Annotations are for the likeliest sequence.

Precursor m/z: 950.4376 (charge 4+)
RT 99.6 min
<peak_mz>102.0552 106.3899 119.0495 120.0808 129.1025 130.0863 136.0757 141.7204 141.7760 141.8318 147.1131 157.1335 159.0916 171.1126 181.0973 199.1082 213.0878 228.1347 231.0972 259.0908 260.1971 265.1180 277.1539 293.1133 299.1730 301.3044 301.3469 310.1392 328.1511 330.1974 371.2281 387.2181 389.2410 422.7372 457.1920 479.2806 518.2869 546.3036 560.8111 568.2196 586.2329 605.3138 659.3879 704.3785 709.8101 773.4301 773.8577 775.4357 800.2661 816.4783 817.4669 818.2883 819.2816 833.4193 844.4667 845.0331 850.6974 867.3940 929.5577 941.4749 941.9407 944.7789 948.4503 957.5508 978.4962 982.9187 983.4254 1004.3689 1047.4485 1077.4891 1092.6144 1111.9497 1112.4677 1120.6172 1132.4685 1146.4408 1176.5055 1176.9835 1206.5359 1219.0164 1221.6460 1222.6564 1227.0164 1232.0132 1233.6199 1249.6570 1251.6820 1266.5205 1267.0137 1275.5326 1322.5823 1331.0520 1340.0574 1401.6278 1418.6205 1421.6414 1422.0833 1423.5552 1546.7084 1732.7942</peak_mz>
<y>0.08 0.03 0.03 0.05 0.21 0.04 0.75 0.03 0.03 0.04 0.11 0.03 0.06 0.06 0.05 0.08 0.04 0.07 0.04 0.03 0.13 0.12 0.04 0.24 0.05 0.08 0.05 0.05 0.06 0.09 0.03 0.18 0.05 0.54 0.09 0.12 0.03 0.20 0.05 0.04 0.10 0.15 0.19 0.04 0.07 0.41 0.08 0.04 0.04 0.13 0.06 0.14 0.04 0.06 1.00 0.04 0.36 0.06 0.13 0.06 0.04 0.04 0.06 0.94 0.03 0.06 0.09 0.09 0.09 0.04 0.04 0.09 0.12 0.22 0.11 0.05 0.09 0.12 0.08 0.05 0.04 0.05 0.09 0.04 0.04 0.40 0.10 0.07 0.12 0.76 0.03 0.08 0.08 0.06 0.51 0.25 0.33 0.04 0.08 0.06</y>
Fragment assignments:
102.0552 → immonium E
120.0808 → immonium F
129.1025 → y1-H2O
130.0863 → y1-NH3
136.0757 → immonium Y
147.1131 → y1
159.0916 → immonium W
171.1126 → internal PT-CO
181.0973 → internal PT-H2O
199.1082 → internal PT
213.0878 → internal PD
228.1347 → internal IN
231.0972 → internal TE
259.0908 → internal EE
260.1971 → y2
265.1180 → internal YE-CO
277.1539 → internal IY
293.1133 → internal YE
299.1730 → internal INA
310.1392 → internal EPT-H2O
328.1511 → internal EPT
330.1974 → b5^2+
371.2281 → y3-H2O
387.2181 → b6^2+
389.2410 → y3
422.7372 → b7^2+
457.1920 → internal EPTE
479.2806 → b8^2+
518.2869 → y4
546.3036 → b4
560.8111 → b9^2+
586.2329 → internal PTEEE
605.3138 → y5
659.3879 → b5
704.3785 → y6
709.8101 → y12^2+
773.4301 → b6
773.8577 → y13^2+
833.4193 → y7
844.4667 → b7
850.6974 → y21^3+
929.5577 → a8
948.4503 → y8
957.5508 → b8
982.9187 → y16^2+
983.4254 → y16^2+ isotope
1047.4485 → y17^2+
1077.4891 → y9
1092.6144 → a9
1120.6172 → b9
1176.5055 → y19^2+
1206.5359 → y10
1227.0164 → y20^2+
1249.6570 → b10
1266.5205 → y21-H2O^2+
1267.0137 → y21-NH3^2+
1275.5326 → y21^2+
1331.0520 → y22-H2O^2+
1340.0574 → y22^2+
1418.6205 → y12
1546.7084 → y13
1732.7942 → y14
Proposed peptides:
#1 RFEIINAIYEPTEEECEWKPDEEDEVSEELK | 99%
Precursor error: +1.9 ppm
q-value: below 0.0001
Source protein: Nucleosome assembly protein 1-like 1 (Nap1l1, P28656)
Precursor neutral mass: 3797.721 Da
Order not shown by the fragments: R1-I4, C16-E17, P20-D21

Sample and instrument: This one is from Mus musculus. Recorded for this sample: strain: C57BL/10J; extract: SDS lysate, MED FASP LysC and trypsin digest. Protein cleavage by trypsin. Run on Q Exactive HF, fragmented with HCD.